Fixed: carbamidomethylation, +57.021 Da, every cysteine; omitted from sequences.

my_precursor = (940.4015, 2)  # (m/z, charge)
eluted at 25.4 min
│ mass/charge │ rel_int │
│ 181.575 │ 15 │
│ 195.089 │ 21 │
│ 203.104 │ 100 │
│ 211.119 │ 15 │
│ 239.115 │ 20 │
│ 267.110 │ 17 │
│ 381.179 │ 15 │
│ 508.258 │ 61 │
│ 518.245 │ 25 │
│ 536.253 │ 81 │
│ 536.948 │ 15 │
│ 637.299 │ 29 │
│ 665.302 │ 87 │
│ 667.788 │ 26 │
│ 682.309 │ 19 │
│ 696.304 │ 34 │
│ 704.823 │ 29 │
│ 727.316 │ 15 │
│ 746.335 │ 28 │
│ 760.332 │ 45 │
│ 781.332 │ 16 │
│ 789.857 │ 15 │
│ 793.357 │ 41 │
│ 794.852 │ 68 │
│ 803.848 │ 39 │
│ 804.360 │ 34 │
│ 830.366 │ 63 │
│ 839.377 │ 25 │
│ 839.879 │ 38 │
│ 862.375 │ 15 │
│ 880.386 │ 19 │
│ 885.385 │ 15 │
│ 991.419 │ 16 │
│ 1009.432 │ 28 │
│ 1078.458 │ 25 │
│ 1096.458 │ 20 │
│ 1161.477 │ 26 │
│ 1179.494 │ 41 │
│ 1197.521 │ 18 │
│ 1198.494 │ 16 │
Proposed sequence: (-17.03)-QVSTHEQSESTHGQSAPS
Estimated confidence: 0.99
Other contenders: none
PTMs: cyclisation to pyroglutamate on the N-terminus
Theoretical neutral mass: 1878.7980 Da
Source protein: Filaggrin (FLG, P20930)
Species: Homo sapiens
Observed mass: 1878.788 Da
Assigned peaks: int(HG) (195.089), y(2) (203.104), int(TH-CO) (211.119), int(TH) (239.115), int(HE) (267.110), b(4)-H2O (381.179), a(5) (508.258), b(5)-H2O (518.245), b(5) (536.253), a(6) (637.299), b(6) (665.302), b(12)++ (667.788), b(13)++ (696.304), b(14)++ (760.332), b(7) (793.357), b(15)-H2O++ (794.852), b(15)++ (803.848), b(16)-H2O++ (830.366), b(16)++ (839.377), b(16)++ isotope (839.879), b(8)-H2O (862.375), b(8) (880.386), b(9)-H2O (991.419), b(9) (1009.432), b(10)-H2O (1078.458), b(10) (1096.458), b(11)-H2O (1179.494), b(11) (1197.521), y(12)-NH3 (1198.494)

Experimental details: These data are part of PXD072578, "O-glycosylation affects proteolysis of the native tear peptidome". The sample was taken from Homo sapiens. Conditions of this sample: material: tear fluid; extract: endogenous peptides (10 kDa filtrate). The spectra come from peptides that were not subjected to protease digestion. Data were collected with HCD fragmentation on Orbitrap Eclipse.